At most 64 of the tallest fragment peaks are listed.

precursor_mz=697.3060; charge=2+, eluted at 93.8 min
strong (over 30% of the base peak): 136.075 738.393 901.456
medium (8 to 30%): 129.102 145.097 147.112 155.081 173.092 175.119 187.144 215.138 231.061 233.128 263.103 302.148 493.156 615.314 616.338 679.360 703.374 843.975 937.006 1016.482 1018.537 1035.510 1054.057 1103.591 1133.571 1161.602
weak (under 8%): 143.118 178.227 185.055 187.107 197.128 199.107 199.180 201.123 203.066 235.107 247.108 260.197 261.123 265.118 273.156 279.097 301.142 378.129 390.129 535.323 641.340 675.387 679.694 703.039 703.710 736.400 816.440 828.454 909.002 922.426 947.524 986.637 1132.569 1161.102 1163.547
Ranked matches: {"N[+0.9840]DFDYPTFFAR": "98%"}
Mods: deamidation on N1; Chemical formula: C66H84N14O20; Monoisotopic mass: 1392.5986 Da; Error: -0.8 ppm; Matched intensity: 37%; Bond coverage: 6 of 10; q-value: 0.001; Protein's organism: Homo sapiens; Order not shown by the fragments: N1-D2, T7-A10
Fragment matches:
ion	m/z
y6	738.393
imm Y	136.075
y7	901.456
y8	1016.482
b4	493.156
y1	175.119
b2	231.061
b3	378.129
y5	641.340
a2	203.066
y9	1163.547

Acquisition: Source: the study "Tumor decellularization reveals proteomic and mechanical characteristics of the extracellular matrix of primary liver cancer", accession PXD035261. Sample source (organism): Homo sapiens. Enzymatic digestion was performed using trypsin. Peptides were fragmented with HCD and the spectra were recorded on Orbitrap Fusion Lumos.